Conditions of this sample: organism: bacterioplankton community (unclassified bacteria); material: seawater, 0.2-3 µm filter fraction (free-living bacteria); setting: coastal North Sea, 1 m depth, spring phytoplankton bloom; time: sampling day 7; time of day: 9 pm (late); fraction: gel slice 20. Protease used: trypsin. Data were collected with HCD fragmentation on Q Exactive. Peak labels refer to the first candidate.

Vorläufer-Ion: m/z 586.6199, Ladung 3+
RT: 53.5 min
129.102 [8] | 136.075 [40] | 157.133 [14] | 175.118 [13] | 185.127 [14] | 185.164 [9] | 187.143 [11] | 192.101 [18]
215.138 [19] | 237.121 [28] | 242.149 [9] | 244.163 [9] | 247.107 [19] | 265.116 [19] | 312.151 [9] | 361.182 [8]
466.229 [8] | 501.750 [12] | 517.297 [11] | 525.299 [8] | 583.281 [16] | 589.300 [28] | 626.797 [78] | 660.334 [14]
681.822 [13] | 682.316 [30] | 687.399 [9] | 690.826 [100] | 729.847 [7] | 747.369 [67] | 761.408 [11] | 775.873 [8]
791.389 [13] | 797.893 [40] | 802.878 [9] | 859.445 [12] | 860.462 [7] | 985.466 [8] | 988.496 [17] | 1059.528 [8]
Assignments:
136.075	imm Y
175.118	y1+
187.143	int(TI-CO)
215.138	int(TI)
237.121	a2+
242.149	int(IQ)
247.107	b2-H2O+
265.116	b2+
361.182	y3+
466.229	y8++
501.750	y9++
583.281	y10++
626.797	y11++
681.822	y12-H2O++
682.316	y12-NH3++
690.826	y12++
747.369	y13++
797.893	y14++
985.466	y9-NH3+
Peptide call: YTIQSYASTRPEGER (0.99)
Modified residues: none
Calculated mass: 1756.8380 Da
Precursor mass error: -0.1 ppm
Observed mass: 1756.838 Da
Residues whose order the peaks leave open: S8-E12, G13-E14